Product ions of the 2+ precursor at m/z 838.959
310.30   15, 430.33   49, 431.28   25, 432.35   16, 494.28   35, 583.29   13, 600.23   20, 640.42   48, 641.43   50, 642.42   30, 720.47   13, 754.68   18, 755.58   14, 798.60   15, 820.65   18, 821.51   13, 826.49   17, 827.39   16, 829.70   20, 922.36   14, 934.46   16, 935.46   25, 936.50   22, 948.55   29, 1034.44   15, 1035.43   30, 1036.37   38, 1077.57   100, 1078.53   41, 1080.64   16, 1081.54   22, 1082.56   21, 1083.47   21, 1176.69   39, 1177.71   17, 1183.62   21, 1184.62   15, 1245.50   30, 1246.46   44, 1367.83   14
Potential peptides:
- SGLDQVELDLLAIYK (confidence 0.90)
Mods: none
Formula: C76H125N17O25
Intensity explained: 36%
Precursor neutral mass: 1675.903 Da
Ions assigned:
310.30	y2
494.28	y4
583.29	b6-NH3
600.23	b6
720.47	y6
948.55	y8
1077.57	y9
1078.53	y9 13C
1176.69	y10
1177.71	y10 13C
1183.62	b11
1184.62	b11 13C
1367.83	b13

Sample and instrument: Species in the dataset: Bathymodiolus thermophilus and Bathymodiolus azoricus. Sample details: material: gill tissue. Digestion of the proteins employed trypsin. MS2 resolution: low (0.5 m/z tolerance).